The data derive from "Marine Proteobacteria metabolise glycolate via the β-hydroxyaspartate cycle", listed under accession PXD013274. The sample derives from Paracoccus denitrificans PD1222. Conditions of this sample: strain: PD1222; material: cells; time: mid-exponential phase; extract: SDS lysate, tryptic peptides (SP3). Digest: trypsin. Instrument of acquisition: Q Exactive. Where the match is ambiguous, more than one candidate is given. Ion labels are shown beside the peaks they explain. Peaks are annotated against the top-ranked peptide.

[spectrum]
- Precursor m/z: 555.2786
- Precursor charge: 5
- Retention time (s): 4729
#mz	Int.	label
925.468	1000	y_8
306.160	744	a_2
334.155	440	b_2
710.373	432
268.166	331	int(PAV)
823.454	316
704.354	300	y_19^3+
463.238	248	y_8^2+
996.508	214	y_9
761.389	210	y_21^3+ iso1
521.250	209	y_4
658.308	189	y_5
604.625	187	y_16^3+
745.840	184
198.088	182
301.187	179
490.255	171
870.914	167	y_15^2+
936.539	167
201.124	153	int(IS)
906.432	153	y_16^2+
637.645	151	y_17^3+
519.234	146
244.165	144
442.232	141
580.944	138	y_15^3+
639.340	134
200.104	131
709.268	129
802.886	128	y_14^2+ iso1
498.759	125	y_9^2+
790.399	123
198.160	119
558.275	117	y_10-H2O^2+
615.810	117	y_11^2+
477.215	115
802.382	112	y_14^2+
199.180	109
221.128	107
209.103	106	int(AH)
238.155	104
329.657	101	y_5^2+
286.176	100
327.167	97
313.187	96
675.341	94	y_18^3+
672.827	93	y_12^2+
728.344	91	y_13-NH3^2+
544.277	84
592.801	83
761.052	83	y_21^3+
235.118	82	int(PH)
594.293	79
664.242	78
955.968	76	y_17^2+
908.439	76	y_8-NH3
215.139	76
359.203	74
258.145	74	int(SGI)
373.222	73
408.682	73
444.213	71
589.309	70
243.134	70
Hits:
1. FWASGISLVAHMQNPHAPAVHMNTR: 99%
Mass error: +1.1 ppm
Matched intensity: 60%
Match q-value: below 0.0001
Residues the ladder does not order: F1-W2, A3-S4, G5-I6, M12-Q13, P15-H16, P18-V20, M22-R25
Likely co-fragmented peptide: ATLLAEYLSK, charge 2, m/z 554.82; its peaks: 286.176 [b_3], 639.340 [y_5], 710.373 [y_6], 823.454 [y_7], 936.539 [y_8]